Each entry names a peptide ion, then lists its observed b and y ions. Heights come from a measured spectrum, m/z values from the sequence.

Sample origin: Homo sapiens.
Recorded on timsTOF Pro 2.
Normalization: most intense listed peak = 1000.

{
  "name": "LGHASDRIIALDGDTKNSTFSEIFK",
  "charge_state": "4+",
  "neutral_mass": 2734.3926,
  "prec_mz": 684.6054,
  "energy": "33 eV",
  "ions": {"294.181": [232, "y2"],"308.172": [118, "b3"],"369.188": [250, "b7++"],"379.209": [216, "b4"],"407.265": [200, "y3"],"425.730": [316, "b8++"],"466.241": [200, "b5"],"482.272": [276, "b9++"],"517.791": [200, "b10++"],"536.308": [186, "y4"],"574.333": [292, "b11++"],"623.340": [248, "y5"],"631.846": [162, "b12++"],"651.340": [376, "y11++"],"660.357": [160, "b13++"],"708.854": [126, "y12++"],"717.870": [1000, "b14++"],"737.365": [304, "y13++"],"737.369": [118, "b7"],"768.394": [398, "b15++"],"770.408": [334, "y6"],"794.878": [242, "y14++"],"832.442": [186, "b16++"],"851.420": [178, "y15++"],"871.456": [188, "y7"],"943.481": [136, "y17++"],"958.488": [230, "y8"],"1000.023": [210, "y18++"],"1034.574": [98, "b10"],"1072.531": [160, "y9"],"1100.553": [118, "b21++"],"1165.075": [184, "b22++"],"1200.626": [118, "y10"],"1221.617": [146, "b23++"],"1434.734": [58, "b14"],"1535.781": [74, "b15"]}
}

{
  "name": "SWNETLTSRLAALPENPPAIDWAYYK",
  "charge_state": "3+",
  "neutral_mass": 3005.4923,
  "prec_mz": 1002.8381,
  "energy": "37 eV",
  "ions": {"274.119": [151, "b2"],"310.176": [122, "y2"],"388.162": [136, "b3"],"473.239": [100, "y3"],"517.204": [228, "b4"],"538.262": [81, "b9++"],"544.277": [91, "y4"],"594.804": [157, "b10++"],"612.308": [401, "y10++"],"618.252": [164, "b5"],"630.323": [213, "b11++"],"665.841": [597, "b12++"],"669.330": [129, "y11++"],"722.383": [1000, "b13++"],"730.356": [65, "y5"],"731.336": [73, "b6"],"733.851": [108, "y12++"],"770.910": [12, "b14++"],"782.378": [762, "y13++"],"832.384": [109, "b7"],"835.431": [257, "b15++"],"838.920": [347, "y14++"],"845.383": [137, "y6"],"874.438": [270, "y15++"],"892.452": [268, "b16++"],"909.957": [200, "y16++"],"940.979": [218, "b17++"],"958.467": [12, "y7"],"989.505": [163, "b18++"],"1029.504": [142, "y8"],"1044.549": [104, "y18++"],"1075.517": [97, "b9"],"1081.566": [50, "b20++"],"1088.065": [96, "y19++"],"1126.557": [99, "y9"],"1138.589": [79, "y20++"],"1139.079": [207, "b21++"],"1188.601": [72, "b10"],"1195.131": [109, "y21++"],"1223.609": [210, "y10"],"1245.655": [145, "y22++"],"1259.638": [279, "b11"],"1267.637": [123, "b23++"],"1330.675": [128, "b12"],"1337.652": [105, "y11"],"1349.169": [145, "b24++"],"1367.198": [125, "y24++"],"1443.759": [69, "b13"],"1563.748": [128, "y13"],"1669.854": [83, "b15"]}
}

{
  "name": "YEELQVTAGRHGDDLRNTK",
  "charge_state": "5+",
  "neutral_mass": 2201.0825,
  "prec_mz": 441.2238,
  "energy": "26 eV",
  "ions": {"259.656": [1000, "y4++"],"293.113": [348, "b2"],"422.156": [405, "b3"],"518.305": [517, "y4"],"535.240": [478, "b4"],"634.826": [854, "y11++"],"720.869": [674, "y13++"],"746.416": [315, "y6"],"762.367": [551, "b6"]}
}

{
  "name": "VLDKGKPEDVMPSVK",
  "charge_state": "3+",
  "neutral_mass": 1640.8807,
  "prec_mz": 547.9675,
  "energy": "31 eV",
  "ions": {"328.187": [278, "b3"],"430.266": [974, "y4"],"491.764": [110, "b9++"],"501.252": [529, "y9++"],"513.303": [382, "b5"],"541.298": [471, "b10++"],"561.307": [555, "y5"],"565.300": [660, "y10++"],"606.818": [644, "b11++"],"641.398": [435, "b6"],"655.345": [335, "b12++"],"657.858": [675, "y12++"],"660.375": [717, "y6"],"698.861": [539, "b13++"],"715.371": [806, "y13++"],"771.913": [644, "y14++"],"775.402": [314, "y7"],"867.493": [94, "b8"],"904.444": [288, "y8"],"982.520": [204, "b9"],"1001.497": [1000, "y9"],"1081.589": [173, "b10"],"1129.592": [225, "y10"],"1186.614": [52, "y11"],"1212.629": [366, "b11"]}
}

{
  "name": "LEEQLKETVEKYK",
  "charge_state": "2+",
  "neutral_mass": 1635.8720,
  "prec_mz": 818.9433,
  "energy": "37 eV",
  "ions": {"310.176": [715, "y2"],"500.235": [1000, "b4"],"613.319": [458, "b5"],"741.414": [576, "b6"],"767.430": [410, "y6"],"870.457": [507, "b7"],"971.504": [576, "b8"],"1070.573": [382, "b9"],"1137.651": [410, "y9"],"1199.615": [292, "b10"]}
}

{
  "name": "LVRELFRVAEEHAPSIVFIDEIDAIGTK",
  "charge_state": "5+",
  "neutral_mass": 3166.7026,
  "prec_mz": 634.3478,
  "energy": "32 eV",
  "ions": {"245.155": [718, "y5++"],"305.182": [590, "y3"],"418.266": [505, "y4"],"489.303": [410, "y5"],"604.330": [564, "y6"],"607.356": [484, "b10++"],"611.322": [675, "y11++"],"717.398": [388, "y13++"],"717.414": [1000, "y7"],"740.407": [383, "b12++"],"775.926": [851, "b13++"],"846.457": [729, "y8"],"867.968": [623, "b15++"],"924.510": [106, "b16++"],"961.484": [516, "y9"],"974.044": [505, "b17++"],"1047.578": [309, "b18++"],"1074.568": [362, "y10"],"1221.636": [154, "y11"]}
}

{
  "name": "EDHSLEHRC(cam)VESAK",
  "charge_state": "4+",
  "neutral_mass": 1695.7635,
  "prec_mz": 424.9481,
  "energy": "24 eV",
  "ions": {"218.150": [872, "y2"],"305.182": [1000, "y3"],"434.225": [743, "y4"],"469.168": [957, "b4"],"493.745": [657, "y8++"],"502.731": [1000, "b8++"],"533.293": [421, "y5"],"632.280": [507, "b10++"],"658.325": [878, "y11++"],"784.368": [707, "y13++"],"849.425": [543, "y7"],"986.484": [479, "y8"],"1228.610": [371, "y10"]}
}

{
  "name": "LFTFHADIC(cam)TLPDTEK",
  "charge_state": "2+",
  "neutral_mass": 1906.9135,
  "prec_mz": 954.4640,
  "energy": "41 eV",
  "ions": {"377.203": [966, "y3"],"589.283": [1000, "y5"],"646.335": [585, "b5"],"702.367": [704, "y6"],"717.372": [585, "b6"],"945.483": [229, "b8"],"963.445": [932, "y8"],"1076.529": [76, "y9"],"1105.514": [483, "b9"],"1191.556": [458, "y10"],"1262.593": [178, "y11"],"1319.645": [500, "b11"],"1399.652": [407, "y12"]}
}

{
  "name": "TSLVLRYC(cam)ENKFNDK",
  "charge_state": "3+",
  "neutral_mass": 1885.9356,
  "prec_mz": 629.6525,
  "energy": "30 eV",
  "ions": {"302.171": [341, "b3"],"376.183": [353, "y3"],"383.198": [374, "y6++"],"401.239": [322, "b4"],"523.251": [239, "y4"],"618.806": [380, "b10++"],"651.346": [276, "y5"],"670.425": [104, "b6"],"687.317": [258, "y10++"],"743.859": [684, "y11++"],"765.389": [86, "y6"],"793.393": [1000, "y12++"],"813.409": [491, "b13++"],"849.935": [647, "y13++"],"870.922": [365, "b14++"],"893.451": [482, "y14++"],"894.432": [101, "y7"],"993.519": [190, "b8"],"1217.526": [150, "y9"],"1236.604": [273, "b10"]}
}

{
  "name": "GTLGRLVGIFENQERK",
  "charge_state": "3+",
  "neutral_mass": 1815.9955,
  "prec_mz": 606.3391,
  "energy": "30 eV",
  "ions": {"303.214": [307, "y2"],"337.683": [344, "y5++"],"377.732": [368, "b8++"],"432.257": [469, "y3"],"434.274": [384, "b9++"],"475.738": [807, "y7++"],"507.808": [365, "b10++"],"532.280": [261, "y8++"],"560.315": [420, "y4"],"560.791": [298, "y9++"],"572.330": [356, "b11++"],"598.367": [347, "b6"],"610.325": [405, "y10++"],"674.358": [371, "y5"],"697.436": [144, "b7"],"754.457": [1000, "b8"],"773.428": [451, "y13++"],"803.401": [285, "y6"],"829.970": [233, "y14++"],"835.952": [261, "b15++"],"867.541": [890, "b9"],"950.469": [298, "y7"],"1014.609": [120, "b10"],"1120.575": [114, "y9"],"1143.652": [110, "b11"],"1257.695": [251, "b12"]}
}

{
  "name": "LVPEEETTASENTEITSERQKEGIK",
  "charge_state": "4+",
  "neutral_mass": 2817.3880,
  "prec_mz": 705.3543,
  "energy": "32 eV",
  "ions": {"537.799": [527, "y9++"],"644.865": [715, "y11++"],"709.386": [473, "y12++"],"759.910": [306, "y13++"],"816.931": [436, "y14++"],"881.453": [452, "y15++"],"899.436": [290, "b8"],"924.969": [1000, "y16++"],"960.487": [543, "y17++"],"987.558": [204, "y8"],"1057.505": [591, "b10"],"1126.056": [452, "y20++"]}
}

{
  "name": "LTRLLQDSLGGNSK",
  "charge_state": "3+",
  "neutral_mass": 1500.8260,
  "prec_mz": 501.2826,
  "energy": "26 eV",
  "ions": {"331.677": [405, "y7++"],"405.209": [296, "y4"],"420.751": [476, "b7++"],"462.231": [1000, "y5"],"464.267": [402, "b8++"],"484.324": [527, "b4"],"520.809": [361, "b9++"],"575.315": [468, "y6"],"597.408": [595, "b5"],"644.354": [361, "y12++"],"662.347": [550, "y7"],"678.367": [257, "b13++"],"694.878": [317, "y13++"],"725.467": [172, "b6"],"777.374": [692, "y8"],"840.494": [420, "b7"],"905.432": [118, "y9"],"927.526": [219, "b8"],"1131.600": [269, "y11"]}
}

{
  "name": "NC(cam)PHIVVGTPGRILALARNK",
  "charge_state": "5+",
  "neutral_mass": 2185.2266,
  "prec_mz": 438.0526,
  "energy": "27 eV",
  "ions": {"417.257": [123, "y3"],"488.294": [324, "y4"],"556.357": [308, "y10++"],"601.378": [305, "y5"],"604.883": [1000, "y11++"],"655.407": [241, "y12++"],"672.415": [293, "y6"],"683.917": [155, "y13++"],"733.452": [236, "y14++"],"782.986": [224, "y15++"],"785.499": [205, "y7"],"839.528": [153, "y16++"],"898.583": [136, "y8"]}
}

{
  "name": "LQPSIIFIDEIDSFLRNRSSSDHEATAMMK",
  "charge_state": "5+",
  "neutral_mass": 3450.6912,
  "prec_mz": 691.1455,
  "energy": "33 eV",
  "ions": {"409.194": [920, "y3"],"480.231": [515, "y4"],"539.319": [535, "b5"],"652.316": [742, "y6"],"781.358": [653, "y7"],"799.471": [1000, "b7"],"1270.579": [653, "y22++"],"1400.699": [643, "b24++"]}
}